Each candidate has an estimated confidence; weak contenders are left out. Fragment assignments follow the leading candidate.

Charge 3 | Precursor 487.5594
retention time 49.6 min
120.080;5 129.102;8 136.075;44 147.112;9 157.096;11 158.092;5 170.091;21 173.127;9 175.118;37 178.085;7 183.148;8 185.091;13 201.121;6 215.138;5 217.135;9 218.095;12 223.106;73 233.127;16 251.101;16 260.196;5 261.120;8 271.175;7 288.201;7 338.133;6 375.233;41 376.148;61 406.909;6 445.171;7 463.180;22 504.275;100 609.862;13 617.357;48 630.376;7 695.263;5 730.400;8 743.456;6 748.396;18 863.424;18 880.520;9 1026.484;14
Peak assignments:
504.28	y4
223.11	a2
376.15	int. PYD
617.36	y5
136.08	immonium Y
375.23	y3
175.12	y1
463.18	int. SPYD
748.40	y6
863.42	y7
251.10	b2
233.13	int. PY-28
1026.48	y8
185.09	int. SP
157.10	int. SP-28
173.13	int. SI-28
261.12	int. PY
271.18	y2-17
288.20	y2
338.13	b3
201.12	int. SI
695.26	b6-18
158.09	y1-17
Rank 1: SYSPYDMLESIR (prob. 0.99)
Modifications: none
Formula: C64H97N15O22S
Theoretical neutral mass: 1459.6653 Da
Backbone bonds with an ion: 10 of 11
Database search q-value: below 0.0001
Measured neutral mass: 1459.656 Da
Order not shown by the fragments: S1-Y2

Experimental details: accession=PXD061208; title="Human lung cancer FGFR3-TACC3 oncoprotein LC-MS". The analysed material came from Homo sapiens. Conditions of this sample: strain: A549; material: cell lysate immunoprecipitate; extract: anti-FLAG immunoprecipitation. The enzyme used for digestion was trypsin. The instrument in this experiment was Orbitrap Exploris 480; ions were fragmented by HCD.